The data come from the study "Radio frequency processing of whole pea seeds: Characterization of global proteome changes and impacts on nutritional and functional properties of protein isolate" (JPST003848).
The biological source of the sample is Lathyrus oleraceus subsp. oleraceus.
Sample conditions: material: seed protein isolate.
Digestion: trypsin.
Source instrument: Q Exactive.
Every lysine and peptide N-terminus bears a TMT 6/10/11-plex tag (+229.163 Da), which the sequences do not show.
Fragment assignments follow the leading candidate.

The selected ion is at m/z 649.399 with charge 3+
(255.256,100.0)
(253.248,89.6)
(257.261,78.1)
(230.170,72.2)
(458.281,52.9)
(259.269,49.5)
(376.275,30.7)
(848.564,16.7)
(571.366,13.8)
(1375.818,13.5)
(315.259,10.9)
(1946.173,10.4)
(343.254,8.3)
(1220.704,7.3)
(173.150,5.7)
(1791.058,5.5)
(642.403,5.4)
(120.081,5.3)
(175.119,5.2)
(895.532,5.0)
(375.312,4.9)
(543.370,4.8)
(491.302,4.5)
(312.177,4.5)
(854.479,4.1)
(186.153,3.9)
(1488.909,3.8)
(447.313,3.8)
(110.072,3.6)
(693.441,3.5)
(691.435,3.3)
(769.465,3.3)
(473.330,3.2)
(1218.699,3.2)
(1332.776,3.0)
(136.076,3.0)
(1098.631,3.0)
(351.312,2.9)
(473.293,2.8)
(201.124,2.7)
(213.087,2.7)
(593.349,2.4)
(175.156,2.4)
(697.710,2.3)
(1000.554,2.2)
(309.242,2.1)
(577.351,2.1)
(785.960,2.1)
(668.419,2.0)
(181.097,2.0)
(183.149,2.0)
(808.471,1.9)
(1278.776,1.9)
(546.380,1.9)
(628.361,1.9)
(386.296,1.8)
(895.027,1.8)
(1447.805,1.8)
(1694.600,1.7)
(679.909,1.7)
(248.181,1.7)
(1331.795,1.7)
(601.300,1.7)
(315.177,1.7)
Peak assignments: y1 +K at 376.275, y2 +D at 491.302, y3 +K at 848.564, y7 at 1278.776, y8 +P at 1375.818, y9 +L at 1488.909, b1 +I at 343.254, b2 +D at 458.281, b3 +L at 571.366, b4 +P at 668.419, b5 +T at 769.465, b8 +LTD at 1098.631, b10++ +KD at 785.960, y2-H2O at 473.293, a1 at 315.259, a3 at 543.370, parent at 1946.173, cleaved tag at 230.170
Putative IDs:
#1 IDLPTLTDKDK: secure, 99%
Mods: only the fixed ones; Explained intensity: 37%; Backbone bonds with an ion: 8 of 10; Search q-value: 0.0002; Observed mass: 1945.175 Da; Order not shown by the fragments: L6-D8